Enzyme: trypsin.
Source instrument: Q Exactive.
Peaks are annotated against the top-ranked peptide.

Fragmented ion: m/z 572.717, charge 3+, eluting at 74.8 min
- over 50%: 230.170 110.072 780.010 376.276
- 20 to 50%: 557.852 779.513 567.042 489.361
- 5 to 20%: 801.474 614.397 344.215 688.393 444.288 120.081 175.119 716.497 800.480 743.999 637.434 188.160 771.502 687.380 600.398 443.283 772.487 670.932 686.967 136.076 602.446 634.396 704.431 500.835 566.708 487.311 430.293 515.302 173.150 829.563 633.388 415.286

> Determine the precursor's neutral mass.
1715.129 Da, from (m/z − 1.00728) × 3.

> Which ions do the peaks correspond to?
y1 +K(tmt) 376.28, y2 +L 489.36, y3 +I 602.45, y4 +N 716.50, y5 +L 829.56, y5 2+ 415.29, y7 2+ +SK(tmt) 637.43, y8 2+ +V 686.97, b1 +(tmt)-N 344.22, b2 +V 443.28, b4 2+ +SK(tmt) 444.29, b5 2+ +L 500.84, b6 2+ +N 557.85, b7 2+ +I 614.40, b8 2+ +L 670.93, prec-H2O 3+ 566.71, prec-NH3 3+ 567.04, tag ion 230.17

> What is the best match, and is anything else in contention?
1) (tmt)-NVSK(tmt)LNILK(tmt) (almost certain)

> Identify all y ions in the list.
y1, y2, y3, y4, y5, y7 and y8.

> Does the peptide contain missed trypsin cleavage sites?
1 altogether: after K4.